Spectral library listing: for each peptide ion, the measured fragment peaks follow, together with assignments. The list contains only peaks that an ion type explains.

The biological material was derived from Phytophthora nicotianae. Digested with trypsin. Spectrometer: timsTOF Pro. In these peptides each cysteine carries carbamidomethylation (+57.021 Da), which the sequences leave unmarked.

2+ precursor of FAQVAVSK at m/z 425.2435
> [234.148, 2] "y2"
> [299.171, 3] "internal-AQV"
> [316.191, 2] "y6 2+"
> [333.217, 3] "y3"
> [347.172, 7] "b3"
> [370.211, 6] "internal-AQVA"
> [386.238, 2] "y4-H2O"
> [404.251, 20] "y4"
> [485.304, 2] "y5-H2O"
> [500.251, 2] "b5-NH3"
> [503.321, 34] "y5"
> [613.369, 12] "y6-H2O"
> [614.353, 38] "y6-NH3"
> [631.379, 100] "y6"
> [702.418, 93] "y7"
> [849.485, 10] "p"
Confidence: 99%

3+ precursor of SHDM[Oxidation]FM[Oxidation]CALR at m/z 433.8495
> [271.173, 4] "y2-NH3"
> [288.208, 5] "y2"
> [340.124, 6] "b3"
> [359.241, 25] "y3"
> [487.164, 31] "b4"
> [519.276, 100] "y4"
> [602.317, 11] "y5-CH4SO"
> [606.238, 18] "a5"
> [634.235, 100] "b5"
> [666.315, 6] "y5"
> [717.269, 6] "b6-CH4SO"
> [749.381, 9] "y6-CH4SO"
> [781.261, 10] "b6"
Confidence: 99%

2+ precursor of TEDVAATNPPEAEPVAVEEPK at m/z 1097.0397
> [502.249, 2] "y4"
> [516.236, 2] "b5"
> [569.262, 1] "b6-H2O"
> [587.270, 3] "b6"
> [601.322, 1] "y5"
> [670.305, 3] "b7-H2O"
> [672.357, 1] "y6"
> [688.322, 5] "b7"
> [784.350, 9] "b8-H2O"
> [785.343, 3] "b8-NH3"
> [802.363, 15] "b8"
> [868.480, 3] "y8"
> [899.409, 2] "b9"
> [997.519, 1] "y9"
> [1068.560, 1] "y10"
> [1294.658, 3] "y12"
> [1325.602, 2] "b13"
> [1391.716, 17] "y13"
> [1505.743, 2] "y14"
> [1606.821, 1] "y15"
> [2193.071, 100] "p"
Confidence: 99%

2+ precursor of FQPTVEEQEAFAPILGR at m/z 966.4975
> [276.137, 3] "b2"
> [345.226, 2] "y3"
> [474.234, 2] "b4"
> [555.362, 15] "y5"
> [573.304, 3] "b5"
> [626.401, 6] "y6"
> [684.337, 1] "b6-H2O"
> [702.345, 4] "b6"
> [773.473, 5] "y7"
> [831.398, 2] "b7"
> [844.509, 5] "y8"
> [942.422, 1] "b8-NH3"
> [957.500, 4] "p-H2O 2+"
> [957.997, 7] "p-NH3 2+"
> [959.452, 1] "b8"
> [973.550, 3] "y9"
> [1088.493, 1] "b9"
> [1230.657, 2] "y11"
> [1306.600, 2] "b11"
> [1359.711, 4] "y12"
> [1377.638, 5] "b12"
> [1931.991, 100] "p"
Confidence: 99%

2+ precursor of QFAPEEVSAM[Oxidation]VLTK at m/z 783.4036
> [248.138, 2] "a2"
> [259.109, 4] "b2-NH3"
> [276.136, 3] "b2"
> [329.157, 3] "b3-H2O"
> [347.173, 11] "b3"
> [356.149, 7] "internal-PEE"
> [361.241, 2] "y3"
> [427.195, 2] "b4-NH3"
> [460.316, 3] "y4"
> [556.248, 3] "b5-NH3"
> [607.345, 5] "y5"
> [678.386, 5] "y6"
> [685.286, 6] "b6-NH3"
> [702.320, 5] "b6"
> [765.420, 28] "y7"
> [801.382, 2] "b7"
> [864.492, 19] "y8"
> [993.546, 7] "y9"
> [1122.577, 4] "y10"
> [1155.628, 7] "y11-CH4SO"
> [1201.634, 5] "y11-H2O"
> [1219.627, 100] "y11"
> [1290.658, 51] "y12"
> [1565.794, 98] "p"
Confidence: 99%